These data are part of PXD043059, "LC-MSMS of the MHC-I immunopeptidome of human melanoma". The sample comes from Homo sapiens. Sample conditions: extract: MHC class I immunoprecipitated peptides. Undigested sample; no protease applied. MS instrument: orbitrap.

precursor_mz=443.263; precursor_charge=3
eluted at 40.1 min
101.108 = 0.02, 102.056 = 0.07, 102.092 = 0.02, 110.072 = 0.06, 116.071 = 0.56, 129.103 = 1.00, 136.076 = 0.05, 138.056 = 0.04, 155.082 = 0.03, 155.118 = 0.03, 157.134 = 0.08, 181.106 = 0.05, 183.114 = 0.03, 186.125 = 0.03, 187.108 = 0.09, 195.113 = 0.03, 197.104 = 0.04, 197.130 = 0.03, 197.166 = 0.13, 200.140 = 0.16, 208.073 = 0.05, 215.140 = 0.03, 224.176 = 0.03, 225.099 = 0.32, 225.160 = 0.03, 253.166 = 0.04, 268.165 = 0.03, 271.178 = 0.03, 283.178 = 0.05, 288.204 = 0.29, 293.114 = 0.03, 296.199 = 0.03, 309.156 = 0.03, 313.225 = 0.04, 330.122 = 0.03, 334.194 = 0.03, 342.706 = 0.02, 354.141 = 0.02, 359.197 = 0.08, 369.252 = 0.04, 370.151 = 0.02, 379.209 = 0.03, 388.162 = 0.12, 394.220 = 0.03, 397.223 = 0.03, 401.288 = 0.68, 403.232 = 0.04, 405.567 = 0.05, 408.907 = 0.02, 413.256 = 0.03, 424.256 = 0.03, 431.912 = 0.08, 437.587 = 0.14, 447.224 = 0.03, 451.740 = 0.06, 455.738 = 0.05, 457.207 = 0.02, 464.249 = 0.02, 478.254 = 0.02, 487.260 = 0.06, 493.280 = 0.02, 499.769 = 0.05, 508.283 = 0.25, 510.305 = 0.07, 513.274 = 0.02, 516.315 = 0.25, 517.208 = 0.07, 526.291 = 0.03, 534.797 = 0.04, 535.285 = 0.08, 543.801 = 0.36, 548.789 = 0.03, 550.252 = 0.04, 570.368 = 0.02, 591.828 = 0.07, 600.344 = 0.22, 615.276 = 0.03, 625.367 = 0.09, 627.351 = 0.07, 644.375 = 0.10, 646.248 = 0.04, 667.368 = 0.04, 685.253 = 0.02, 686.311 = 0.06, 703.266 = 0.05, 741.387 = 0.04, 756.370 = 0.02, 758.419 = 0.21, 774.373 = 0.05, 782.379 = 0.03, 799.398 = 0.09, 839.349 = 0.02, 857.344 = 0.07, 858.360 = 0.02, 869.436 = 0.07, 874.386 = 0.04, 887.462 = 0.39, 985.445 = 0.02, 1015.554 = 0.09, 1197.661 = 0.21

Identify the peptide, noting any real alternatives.
KLAKENQDIRL
Est. probability: 99%

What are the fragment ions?
101.108 is a1 | 102.056 is E immonium | 200.140 is internal AK | 224.176 is b2-18 | 225.160 is b2-17 | 271.178 is y2-17 | 288.204 is y2 | 296.199 is b3-17 | 313.225 is b3 | 334.194 is b6-17^2 | 342.706 is b6^2 | 401.288 is y3 | 437.587 is prec-17^3 | 455.738 is b8-17^2 | 464.249 is b8^2 | 499.769 is y8-17^2 | 508.283 is y8^2 | 516.315 is y4 | 534.797 is y9-18^2 | 535.285 is y9-17^2 | 543.801 is y9^2 | 570.368 is b5 | 591.828 is y10-17^2 | 600.344 is y10^2 | 627.351 is y5-17 | 644.375 is y5 | 741.387 is y6-17 | 758.419 is y6 | 887.462 is y7 | 1015.554 is y8